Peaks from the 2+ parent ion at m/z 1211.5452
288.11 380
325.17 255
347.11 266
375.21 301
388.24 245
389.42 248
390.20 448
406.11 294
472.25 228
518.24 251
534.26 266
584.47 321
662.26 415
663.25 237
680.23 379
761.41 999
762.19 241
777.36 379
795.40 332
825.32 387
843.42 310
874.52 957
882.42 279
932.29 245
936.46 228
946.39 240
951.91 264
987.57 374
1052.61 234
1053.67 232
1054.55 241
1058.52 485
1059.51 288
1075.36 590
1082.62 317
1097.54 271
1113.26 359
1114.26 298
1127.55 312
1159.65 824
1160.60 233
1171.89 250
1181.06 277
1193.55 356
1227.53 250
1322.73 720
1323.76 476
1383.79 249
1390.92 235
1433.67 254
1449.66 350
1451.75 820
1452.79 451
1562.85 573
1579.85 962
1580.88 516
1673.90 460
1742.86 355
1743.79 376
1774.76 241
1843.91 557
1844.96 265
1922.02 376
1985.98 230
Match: N[+0.9840]GDYQTYQEYTALINEQSQR
Probability: 95%
Error: +1.6 ppm; Backbone bonds with an ion: 13 of 19; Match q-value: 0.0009; Measured neutral mass: 2421.076 Da
Ions assigned:
761.41 y6
1579.85 y13
874.52 y7
1159.65 y10
1451.75 y12
1322.73 y11
1843.91 y15
1580.88 y13 iso1
1058.52 y9
1323.76 y11 iso1
1452.79 y12 iso1
390.20 y3
662.26 b6-18
825.32 b7-18
288.11 b3
680.23 b6
1743.79 y14 iso1
987.57 y8
1742.86 y14
843.42 b7
1059.51 y9 iso1
1844.96 y15 iso1
1433.67 y12-18
518.24 y4
1160.60 y10 iso1

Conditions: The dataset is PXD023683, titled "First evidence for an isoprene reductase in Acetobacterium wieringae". Sample details: organism: enrichment culture (Acetobacterium wieringae and Comamonas sp.); material: cells; medium: H2/bicarbonate minimal medium; treatment: isoprene; time: 10 days. The proteins were cleaved with trypsin. Spectra were acquired by HCD fragmentation; the instrument was Orbitrap Fusion Lumos. Low-resolution MS/MS; allow 0.5 m/z on fragment masses.